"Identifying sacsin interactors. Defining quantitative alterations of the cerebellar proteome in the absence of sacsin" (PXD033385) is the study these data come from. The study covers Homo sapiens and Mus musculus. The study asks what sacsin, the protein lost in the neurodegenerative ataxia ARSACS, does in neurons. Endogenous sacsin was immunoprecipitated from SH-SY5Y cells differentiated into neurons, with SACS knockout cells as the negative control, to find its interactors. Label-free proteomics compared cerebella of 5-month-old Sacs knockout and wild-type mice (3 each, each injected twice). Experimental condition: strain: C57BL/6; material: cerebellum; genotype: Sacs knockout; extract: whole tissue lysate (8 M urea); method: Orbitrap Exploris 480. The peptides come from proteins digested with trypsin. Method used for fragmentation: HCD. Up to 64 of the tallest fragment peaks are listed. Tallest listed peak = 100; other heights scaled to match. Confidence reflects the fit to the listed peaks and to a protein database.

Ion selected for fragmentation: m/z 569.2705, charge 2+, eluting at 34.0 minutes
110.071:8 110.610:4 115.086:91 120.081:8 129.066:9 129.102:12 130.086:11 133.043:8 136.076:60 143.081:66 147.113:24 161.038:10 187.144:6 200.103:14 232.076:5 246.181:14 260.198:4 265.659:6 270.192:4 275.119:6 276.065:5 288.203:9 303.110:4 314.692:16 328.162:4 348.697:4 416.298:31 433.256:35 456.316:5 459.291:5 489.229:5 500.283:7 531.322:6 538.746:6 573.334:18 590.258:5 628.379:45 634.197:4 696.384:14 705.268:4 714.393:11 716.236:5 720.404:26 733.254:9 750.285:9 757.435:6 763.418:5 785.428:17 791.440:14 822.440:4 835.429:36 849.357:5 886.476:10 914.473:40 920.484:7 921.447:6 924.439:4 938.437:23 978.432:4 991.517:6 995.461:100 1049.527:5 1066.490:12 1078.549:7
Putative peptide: AAGCDFNNVVK (secure)
Theoretical neutral mass: 1136.5284 Da | Mass error: -1.8 ppm | Matched intensity: 54% | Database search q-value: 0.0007 | Protein: 2-iminobutanoate/2-iminopropanoate deaminase (Rida, P52760) | Protein's organism: Mus musculus | Observed mass: 1136.526 Da
Peak annotations:
110.071 8 none
110.610 4 none
115.086 91 a2
120.081 8 immonium F
129.066 9 internal AG
129.102 12 y1-H2O
130.086 11 y1-NH3
133.043 8 internal GC-CO
136.076 60 none
143.081 66 b2
147.113 24 y1
161.038 10 internal GC
187.144 6 none
200.103 14 b3
232.076 5 internal AGC
246.181 14 y2
260.198 4 none
265.659 6 none
270.192 4 none
275.119 6 a4
276.065 5 internal GCD
288.203 9 none
303.110 4 b4
314.692 16 none
328.162 4 internal NNV
348.697 4 none
416.298 31 none
433.256 35 none
456.316 5 none
459.291 5 y4
489.229 5 y9-H2O++
500.283 7 none
531.322 6 none
538.746 6 none
573.334 18 y5
590.258 5 none
628.379 45 none
634.197 4 none
696.384 14 none
705.268 4 none
714.393 11 none
716.236 5 none
720.404 26 y6
733.254 9 none
750.285 9 none
757.435 6 none
763.418 5 none
785.428 17 none
791.440 14 none
822.440 4 none
835.429 36 y7
849.357 5 none
886.476 10 none
914.473 40 none
920.484 7 none
921.447 6 none
924.439 4 none
938.437 23 y8
978.432 4 y9-NH3
991.517 6 none
995.461 100 y9
1049.527 5 none
1066.490 12 y10
1078.549 7 none